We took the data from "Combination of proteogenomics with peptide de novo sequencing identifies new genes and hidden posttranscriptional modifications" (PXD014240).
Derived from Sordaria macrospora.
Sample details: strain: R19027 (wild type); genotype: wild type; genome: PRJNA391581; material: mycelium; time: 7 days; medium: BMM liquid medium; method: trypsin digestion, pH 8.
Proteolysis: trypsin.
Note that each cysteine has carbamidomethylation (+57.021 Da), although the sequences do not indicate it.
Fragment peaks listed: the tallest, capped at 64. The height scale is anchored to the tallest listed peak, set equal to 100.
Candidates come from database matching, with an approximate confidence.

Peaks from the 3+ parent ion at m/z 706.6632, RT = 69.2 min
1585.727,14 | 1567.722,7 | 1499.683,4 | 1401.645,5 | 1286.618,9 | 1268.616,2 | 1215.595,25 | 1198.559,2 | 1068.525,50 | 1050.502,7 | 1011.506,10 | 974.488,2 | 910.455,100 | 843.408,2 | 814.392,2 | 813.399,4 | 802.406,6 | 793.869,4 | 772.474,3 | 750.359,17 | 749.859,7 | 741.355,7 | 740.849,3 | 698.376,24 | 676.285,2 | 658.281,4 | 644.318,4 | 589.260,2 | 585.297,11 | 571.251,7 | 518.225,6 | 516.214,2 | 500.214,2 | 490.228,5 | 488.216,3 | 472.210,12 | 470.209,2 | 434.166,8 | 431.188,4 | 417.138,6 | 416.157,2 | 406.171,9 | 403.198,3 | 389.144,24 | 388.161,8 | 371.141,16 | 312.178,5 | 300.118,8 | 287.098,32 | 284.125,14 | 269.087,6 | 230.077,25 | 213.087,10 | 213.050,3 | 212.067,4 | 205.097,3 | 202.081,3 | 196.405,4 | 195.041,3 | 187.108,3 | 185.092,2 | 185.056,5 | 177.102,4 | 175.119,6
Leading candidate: DNGFVSPDAFGTPDIICHR
Certainty: high
Calculated monoisotopic mass: 2116.9636 Da; Cleavages seen: 17 of 18; Taxon: Sordaria macrospora
Fragment matches:
y1+ 175.119
internal GF-CO 177.102
internal SP 185.092
internal VS 187.108
a2+ 202.081
internal GF 205.097
b2-H2O+ 212.067
b2-NH3+ 213.050
internal PD 213.087
b2+ 230.077
b3-H2O+ 269.087
internal PDA 284.125
b3+ 287.098
internal SPD 300.118
y2+ 312.178
internal FGTP 403.198
a4+ 406.171
b4-H2O+ 416.157
b4-NH3+ 417.138
internal PDAF 431.188
b4+ 434.166
y3+ 472.210
internal PDAFG 488.216
b5-NH3+ 516.214
y4+ 585.297
internal PDAFGT 589.260
y5+ 698.376
y13-H2O++ 740.849
y13++ 749.859
y6+ 813.399
y7+ 910.455
y8+ 1011.506
y9+ 1068.525
y10-NH3+ 1198.559
y10+ 1215.595
y11-H2O+ 1268.616
y11+ 1286.618
y12+ 1401.645
y14-H2O+ 1567.722
y14+ 1585.727